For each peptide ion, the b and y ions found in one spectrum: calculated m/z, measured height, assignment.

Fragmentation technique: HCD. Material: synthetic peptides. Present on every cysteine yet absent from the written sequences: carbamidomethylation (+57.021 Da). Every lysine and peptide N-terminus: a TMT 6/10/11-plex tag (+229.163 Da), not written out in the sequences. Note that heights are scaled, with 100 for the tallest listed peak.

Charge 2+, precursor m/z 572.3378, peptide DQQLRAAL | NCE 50
132.102 = 12 "y1"
203.139 = 5 "y2"
345.197 = 100 "b1"
430.277 = 7 "y4"
435.753 = 3 "b5^2+"
473.256 = 36 "b2"
543.361 = 2 "y5"
601.314 = 32 "b3"
671.420 = 3 "y6"
714.398 = 7 "b4"
799.478 = 19 "y7"

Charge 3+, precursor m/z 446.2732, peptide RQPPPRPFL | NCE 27
132.102 = 13 "y1"
193.639 = 22 "b1^2+"
257.669 = 100 "b2^2+"
279.170 = 3 "y2"
306.195 = 11 "b3^2+"
354.721 = 11 "b4^2+"
363.719 = 7 "y6^2+"
376.223 = 13 "y3"
386.271 = 23 "b1"
403.248 = 5 "b5^2+"
412.245 = 17 "y7^2+"
481.298 = 15 "b6^2+"
514.330 = 2 "b2"
603.359 = 2 "b8^2+"
629.377 = 27 "y5"
726.430 = 16 "y6"
823.482 = 41 "y7"
951.541 = 2 "y8"

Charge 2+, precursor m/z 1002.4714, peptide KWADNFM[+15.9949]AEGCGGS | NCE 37
106.050 = 6 "y1"
220.093 = 4 "y3"
380.123 = 28 "y4"
437.145 = 10 "y5"
566.188 = 6 "y6"
587.428 = 100 "b1"
637.225 = 4 "y7"
684.363 = 52 "b7^2+"
719.881 = 14 "b8^2+"
773.507 = 30 "b2"
784.403 = 12 "b9^2+"
812.913 = 4 "b10^2+"
844.545 = 20 "b3"
959.571 = 68 "b4"
1073.614 = 46 "b5"
1220.683 = 32 "b6"
1367.718 = 4 "b7"

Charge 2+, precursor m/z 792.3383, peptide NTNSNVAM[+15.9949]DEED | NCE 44
134.045 = 14 "y1"
344.213 = 24 "b1"
445.261 = 17 "b2"
559.304 = 30 "b3"
646.336 = 28 "b4"
760.379 = 100 "b5"
859.447 = 24 "b6"
930.484 = 12 "b7"

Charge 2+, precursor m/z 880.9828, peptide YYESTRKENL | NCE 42
393.234 = 100 "b1"
538.817 = 17 "y7^2+"
556.297 = 39 "b2"
685.339 = 59 "b3"
732.445 = 42 "y4"
758.414 = 34 "b8^2+"
772.371 = 23 "b4"
815.435 = 30 "b9^2+"
873.419 = 17 "b5"
1029.520 = 18 "b6"
1076.626 = 24 "y7"
1205.669 = 15 "y8"

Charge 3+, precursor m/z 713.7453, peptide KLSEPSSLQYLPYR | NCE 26
175.119 = 19 "y1"
294.218 = 7 "b1^2+"
350.760 = 9 "b2^2+"
394.276 = 15 "b3^2+"
435.235 = 25 "y3"
458.797 = 100 "b4^2+"
507.323 = 8 "b5^2+"
548.319 = 11 "y4"
550.839 = 10 "b6^2+"
594.355 = 16 "b7^2+"
612.325 = 13 "y10^2+"
650.897 = 23 "b8^2+"
676.846 = 3 "y11^2+"
711.382 = 19 "y5"
796.458 = 40 "b10^2+"
839.441 = 18 "y6"
853.000 = 45 "b11^2+"
916.587 = 14 "b4"
952.525 = 7 "y7"
983.059 = 9 "b13^2+"
1039.557 = 6 "y8"
1223.642 = 39 "y10"
1352.684 = 5 "y11"

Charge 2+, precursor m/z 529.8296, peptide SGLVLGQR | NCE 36
175.119 = 56 "y1"
317.202 = 12 "b1"
360.199 = 8 "y3"
374.224 = 12 "b2"
473.283 = 12 "y4"
487.308 = 56 "b3"
572.352 = 8 "y5"
586.376 = 100 "b4"
685.436 = 4 "y6"
699.460 = 40 "b5"
742.457 = 20 "y7"
756.482 = 28 "b6"
884.540 = 20 "b7"

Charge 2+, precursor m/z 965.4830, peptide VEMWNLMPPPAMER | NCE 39
175.119 = 35 "y1"
304.162 = 4 "y2"
329.239 = 39 "b1"
435.202 = 5 "y3"
458.281 = 85 "b2"
506.239 = 2 "y4"
589.322 = 51 "b3"
603.292 = 13 "y5"
700.345 = 20 "y6"
775.401 = 26 "b4"
797.397 = 100 "y7"
889.444 = 81 "b5"
928.438 = 22 "y8"
1002.528 = 46 "b6"
1041.522 = 14 "y9"
1133.568 = 21 "b7"
1155.565 = 18 "y10"
1341.644 = 14 "y11"
1472.685 = 10 "y12"
1601.727 = 8 "y13"
1755.847 = 2 "b13"

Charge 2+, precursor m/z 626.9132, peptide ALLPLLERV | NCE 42
118.086 = 1 "y1"
274.187 = 20 "y2"
301.207 = 42 "b1"
403.230 = 4 "y3"
414.291 = 57 "b2"
516.314 = 3 "y4"
527.375 = 100 "b3"
568.374 = 7 "b8^2+"
624.428 = 7 "b4"
629.398 = 2 "y5"
726.451 = 30 "y6"
737.512 = 46 "b5"
839.535 = 12 "y7"
850.596 = 9 "b6"
952.619 = 13 "y8"
979.639 = 7 "b7"

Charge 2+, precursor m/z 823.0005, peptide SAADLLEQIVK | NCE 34
317.202 = 26 "b1"
376.276 = 100 "y1"
388.239 = 26 "b2"
459.276 = 22 "b3"
475.344 = 55 "y2"
574.303 = 95 "b4"
588.428 = 23 "y3"
687.387 = 33 "b5"
716.487 = 22 "y4"
800.472 = 29 "b6"
845.529 = 23 "y5"
929.514 = 22 "b7"
958.613 = 13 "y6"
1057.573 = 20 "b8"
1071.698 = 23 "y7"
1170.657 = 14 "b9"
1186.724 = 7 "y8"
1257.762 = 4 "y9"
1269.725 = 10 "b10"
1328.799 = 4 "y10"

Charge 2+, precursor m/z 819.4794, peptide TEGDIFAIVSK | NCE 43
331.218 = 26 "b1"
376.276 = 30 "y1"
460.260 = 21 "b2"
463.308 = 44 "y2"
517.282 = 6 "b3"
562.376 = 23 "y3"
632.309 = 100 "b4"
675.460 = 9 "y4"
745.393 = 27 "b5"
746.497 = 6 "y5"
892.461 = 28 "b6"
893.566 = 3 "y6"
963.498 = 28 "b7"
1006.650 = 3 "y7"
1076.583 = 8 "b8"
1175.651 = 2 "b9"

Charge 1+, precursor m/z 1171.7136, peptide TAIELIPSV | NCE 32
302.171 = 3 "y3"
331.218 = 5 "b1"
402.255 = 14 "b2"
515.339 = 15 "b3"
644.382 = 68 "b4"
757.466 = 100 "b5"
870.550 = 46 "b6"

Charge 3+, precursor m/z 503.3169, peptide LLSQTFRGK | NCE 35
295.203 = 6 "y3^2+"
343.254 = 45 "b1"
368.737 = 15 "y4^2+"
376.276 = 19 "y1"
419.261 = 5 "y5^2+"
433.297 = 100 "y2"
456.338 = 39 "b2"
483.290 = 7 "y6^2+"
526.806 = 20 "y7^2+"
538.327 = 16 "b7^2+"
543.370 = 32 "b3"
566.837 = 3 "b8^2+"
583.348 = 49 "y8^2+"
671.429 = 29 "b4"
736.467 = 2 "y4"
772.477 = 22 "b5"
837.514 = 2 "y5"
919.545 = 5 "b6"
965.573 = 1 "y6"
1052.605 = 4 "y7"
1165.689 = 3 "y8"

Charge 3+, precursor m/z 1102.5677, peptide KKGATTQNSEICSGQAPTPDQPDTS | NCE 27
207.098 = 3 "y2"
322.124 = 1 "y3"
419.177 = 48 "y4"
547.236 = 8 "y5"
587.428 = 1 "b1"
701.953 = 2 "b7^2+"
758.974 = 3 "b8^2+"
759.316 = 51 "y7"
802.490 = 2 "b9^2+"
860.363 = 2 "y8"
867.012 = 8 "b10^2+"
923.554 = 13 "b11^2+"
957.416 = 33 "y9"
1003.569 = 7 "b12^2+"
1028.453 = 12 "y10"
1047.085 = 8 "b13^2+"
1075.596 = 6 "b14^2+"
1139.625 = 43 "b15^2+"
1175.144 = 100 "b16^2+"
1213.533 = 1 "y12"
1223.670 = 2 "b17^2+"
1274.194 = 73 "b18^2+"
1300.565 = 1 "y13"
1380.234 = 14 "b20^2+"
1444.263 = 25 "b21^2+"
1460.596 = 1 "y14"